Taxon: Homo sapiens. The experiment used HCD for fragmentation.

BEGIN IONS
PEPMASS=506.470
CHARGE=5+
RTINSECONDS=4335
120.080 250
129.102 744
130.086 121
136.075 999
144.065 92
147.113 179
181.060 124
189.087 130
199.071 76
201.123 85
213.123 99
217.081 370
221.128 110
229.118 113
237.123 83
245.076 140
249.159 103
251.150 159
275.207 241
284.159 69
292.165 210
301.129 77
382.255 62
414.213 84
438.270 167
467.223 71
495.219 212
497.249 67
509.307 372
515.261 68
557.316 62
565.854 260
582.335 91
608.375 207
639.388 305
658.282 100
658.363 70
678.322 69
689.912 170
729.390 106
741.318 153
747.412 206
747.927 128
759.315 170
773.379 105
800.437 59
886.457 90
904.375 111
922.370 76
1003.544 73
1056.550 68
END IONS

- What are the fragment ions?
  147.113: y1, 275.207: y2, 438.270: y3, 509.307: y4, 608.375: y5, 565.854: y10(2+), 639.388: y11(2+), 689.912: y12(2+), 245.076: b2, 495.219: b4, 658.282: b5, 129.102: y1-H2O, 130.086: y1-NH3, 741.318: b6-H2O, 904.375: b7-H2O, 217.081: a2, 467.223: a4, 201.123: internal-LD-CO, 229.118: internal-LD, 251.150: internal-LH, 292.165: internal-YK, 301.129: internal-HY, 414.213: internal-LHY, 515.261: internal-LHYT, 120.080: imm. F, 136.075: imm. Y

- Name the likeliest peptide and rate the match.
  1. DELHYTYLDTFGRPVIVAYKK - 0.99

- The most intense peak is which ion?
  The peak at m/z 136.075 comes from imm. Y, that is, the immonium ion of tyrosine.